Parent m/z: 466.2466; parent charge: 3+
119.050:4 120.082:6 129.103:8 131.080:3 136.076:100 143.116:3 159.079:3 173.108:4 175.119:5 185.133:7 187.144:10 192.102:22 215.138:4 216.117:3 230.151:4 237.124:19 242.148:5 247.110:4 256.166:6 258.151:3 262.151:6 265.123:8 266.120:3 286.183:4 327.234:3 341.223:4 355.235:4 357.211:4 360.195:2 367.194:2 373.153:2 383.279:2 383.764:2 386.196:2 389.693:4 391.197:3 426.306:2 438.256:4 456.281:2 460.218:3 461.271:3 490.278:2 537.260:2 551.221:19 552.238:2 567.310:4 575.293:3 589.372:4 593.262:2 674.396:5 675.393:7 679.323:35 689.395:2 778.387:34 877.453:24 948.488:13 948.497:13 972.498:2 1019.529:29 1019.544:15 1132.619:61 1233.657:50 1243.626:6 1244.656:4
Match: YTLAAVVKC[+57.0215]ESR
P(correct): 0.99
Lower-ranked matches: none in contention
Modified residues: carbamidomethylation on C9
Calculated monoisotopic mass: 1395.7180 Da
Backbone bonds with an ion: 11 of 11
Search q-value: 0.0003
From protein: Cysteine proteinase inhibitor 1 (E5676_scaffold202G002010, A0A5A7SH83)
Protein positions: 38-49
Organism: Cucumis melo
Observed mass: 1395.718 Da
Residues whose order the peaks leave open: none
Interpreted peaks: y1 (175.12), y2 (262.15), y3 (391.20), y4 (551.22), y5 (679.32), y6 (778.39), y6(2+) (389.69), y7 (877.45), y8 (948.50), y9 (1019.53), y10 (1132.62), y11 (1233.66), b2 (265.12), b2-18 (247.11), b3-18 (360.20), a2 (237.12), internal TL-28 (187.14), internal TL (215.14), internal AAV (242.15), internal LAA (256.17), internal LAAV (355.24), internal TLAA (357.21), imm. Y (136.08)

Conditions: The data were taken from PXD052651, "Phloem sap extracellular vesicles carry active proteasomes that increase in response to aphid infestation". Sample: Cucumis melo var. momordica. Conditions of this sample: material: phloem sap extracellular vesicles. Cleaved with trypsin. Acquisition was done on TripleTOF 5600.